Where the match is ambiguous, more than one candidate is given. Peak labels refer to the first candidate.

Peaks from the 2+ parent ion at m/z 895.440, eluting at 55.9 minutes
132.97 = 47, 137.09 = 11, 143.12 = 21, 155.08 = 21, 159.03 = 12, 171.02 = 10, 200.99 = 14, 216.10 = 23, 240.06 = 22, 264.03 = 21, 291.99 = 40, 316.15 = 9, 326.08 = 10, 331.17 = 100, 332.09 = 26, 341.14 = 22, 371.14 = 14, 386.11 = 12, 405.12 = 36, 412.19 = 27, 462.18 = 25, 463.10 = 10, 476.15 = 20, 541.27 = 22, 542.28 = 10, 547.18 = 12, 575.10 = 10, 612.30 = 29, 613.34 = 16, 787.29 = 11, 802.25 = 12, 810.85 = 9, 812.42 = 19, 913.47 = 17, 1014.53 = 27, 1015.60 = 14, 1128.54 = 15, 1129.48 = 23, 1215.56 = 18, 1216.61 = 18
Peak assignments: 137.09 = y1-H2O, 143.12 = a2, 155.08 = y1, 159.03 = imm. W, 171.02 = b2, 331.17 = b3, 341.14 = y2, 412.19 = y3, 462.18 = b4, 463.10 = b4 isotope, 541.27 = y4, 542.28 = y4 isotope, 547.18 = a5, 575.10 = b5, 612.30 = y5, 613.34 = y5 isotope, 810.85 = y14^2, 812.42 = y7, 913.47 = y8, 1014.53 = y9, 1015.60 = y9 isotope, 1128.54 = y10, 1215.56 = y11
Call: AVC[+57.0215]MLSNTTSIAEAWK[+8.0142] (confidence 99%)
Mods: carbamidomethylation on C3 and a heavy SILAC label on K16
Chemical formula: C70[13C]6H124N18[15N]2O25S2
Monoisotopic mass: 1788.8630 Da
Explained intensity: 57%
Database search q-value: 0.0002
Species: Saccharomyces cerevisiae
Observed mass: 1788.865 Da
Order not fixed by the main ion series: A1-V2, S10-I11

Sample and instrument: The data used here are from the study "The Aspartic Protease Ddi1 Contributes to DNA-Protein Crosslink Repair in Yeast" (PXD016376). Sample source (organism): Saccharomyces cerevisiae. Conditions of this sample: material: chromatin fraction. The sample was digested using trypsin. Precursors were fragmented using HCD; instrument: Orbitrap Fusion. The fragment scans are low resolution (about ±0.5 m/z).